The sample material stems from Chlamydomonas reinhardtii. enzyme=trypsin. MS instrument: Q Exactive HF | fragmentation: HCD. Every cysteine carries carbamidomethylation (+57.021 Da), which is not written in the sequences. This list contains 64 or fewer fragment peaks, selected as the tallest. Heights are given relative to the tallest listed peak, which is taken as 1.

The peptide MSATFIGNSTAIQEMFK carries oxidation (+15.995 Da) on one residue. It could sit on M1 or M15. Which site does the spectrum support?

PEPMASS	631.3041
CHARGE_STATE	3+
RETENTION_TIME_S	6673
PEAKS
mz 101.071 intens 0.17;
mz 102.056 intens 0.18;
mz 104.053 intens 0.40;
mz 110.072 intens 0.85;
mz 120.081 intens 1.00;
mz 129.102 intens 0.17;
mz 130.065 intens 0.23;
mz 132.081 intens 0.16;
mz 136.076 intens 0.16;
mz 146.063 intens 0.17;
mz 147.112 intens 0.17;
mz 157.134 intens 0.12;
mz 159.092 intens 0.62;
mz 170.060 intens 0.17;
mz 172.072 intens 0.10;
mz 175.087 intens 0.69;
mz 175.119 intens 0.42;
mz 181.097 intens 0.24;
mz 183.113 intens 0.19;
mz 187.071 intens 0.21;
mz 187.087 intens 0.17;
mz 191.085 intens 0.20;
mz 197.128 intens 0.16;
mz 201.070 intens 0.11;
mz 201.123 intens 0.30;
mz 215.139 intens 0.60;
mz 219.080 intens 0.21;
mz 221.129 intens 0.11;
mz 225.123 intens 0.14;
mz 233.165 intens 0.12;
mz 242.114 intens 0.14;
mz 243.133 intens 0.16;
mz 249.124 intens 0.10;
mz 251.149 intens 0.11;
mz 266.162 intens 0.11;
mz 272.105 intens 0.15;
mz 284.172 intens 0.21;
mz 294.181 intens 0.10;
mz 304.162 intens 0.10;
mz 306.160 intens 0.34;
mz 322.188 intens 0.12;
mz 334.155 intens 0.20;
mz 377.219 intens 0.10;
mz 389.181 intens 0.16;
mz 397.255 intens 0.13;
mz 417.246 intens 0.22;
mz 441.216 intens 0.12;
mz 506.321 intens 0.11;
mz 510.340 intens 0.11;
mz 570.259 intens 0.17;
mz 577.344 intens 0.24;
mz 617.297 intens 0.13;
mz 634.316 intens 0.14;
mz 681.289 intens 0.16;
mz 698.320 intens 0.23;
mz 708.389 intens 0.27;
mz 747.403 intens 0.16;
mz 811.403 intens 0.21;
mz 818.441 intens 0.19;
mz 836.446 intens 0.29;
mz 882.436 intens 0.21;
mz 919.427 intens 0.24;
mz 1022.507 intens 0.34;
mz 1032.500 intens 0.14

The observation of y5 at 698.320, y6 at 811.403 and y7 at 882.436 is consistent with M15 and inconsistent with M1. M15 bears the modification, and the peptide is MSATFIGNSTAIQEM(ox)FK.

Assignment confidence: 99%
Matched peaks: 101.071 -> immonium Q; 102.056 -> immonium E; 104.053 -> immonium M; 120.081 -> immonium F; 129.102 -> y1-H2O; 147.112 -> y1; 191.085 -> a2; 201.070 -> b2-H2O; 219.080 -> b2; 272.105 -> b3-H2O; 294.181 -> y2; 377.219 -> y3-CH4SO; 441.216 -> y3; 570.259 -> y4; 634.316 -> y5-CH4SO; 681.289 -> y5-NH3; 698.320 -> y5; 747.403 -> y6-CH4SO; 811.403 -> y6; 818.441 -> y7-CH4SO; 882.436 -> y7